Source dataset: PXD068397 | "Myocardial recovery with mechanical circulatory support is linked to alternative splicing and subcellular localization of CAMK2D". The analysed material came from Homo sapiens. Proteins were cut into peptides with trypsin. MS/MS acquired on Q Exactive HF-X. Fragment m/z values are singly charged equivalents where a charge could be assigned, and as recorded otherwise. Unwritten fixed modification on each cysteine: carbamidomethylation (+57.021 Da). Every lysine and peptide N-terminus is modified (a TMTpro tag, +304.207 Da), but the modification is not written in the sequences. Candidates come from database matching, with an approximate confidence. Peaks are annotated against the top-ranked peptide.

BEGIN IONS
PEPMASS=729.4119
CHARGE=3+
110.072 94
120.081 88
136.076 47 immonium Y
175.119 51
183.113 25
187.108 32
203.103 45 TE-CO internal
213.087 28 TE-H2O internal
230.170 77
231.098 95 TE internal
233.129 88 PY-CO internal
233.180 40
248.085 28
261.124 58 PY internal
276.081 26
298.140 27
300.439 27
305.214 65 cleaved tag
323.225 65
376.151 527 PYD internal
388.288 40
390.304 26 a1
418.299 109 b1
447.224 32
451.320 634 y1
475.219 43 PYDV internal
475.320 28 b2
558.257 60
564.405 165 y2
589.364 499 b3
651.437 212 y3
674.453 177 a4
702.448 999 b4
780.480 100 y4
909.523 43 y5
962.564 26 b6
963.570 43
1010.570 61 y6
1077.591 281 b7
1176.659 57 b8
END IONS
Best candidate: LGNLPYDVTEESIK [high, 99%]
Theoretical neutral mass: 2185.2127 Da
Error: +0.5 ppm
Cleavage: one end was not made by the enzyme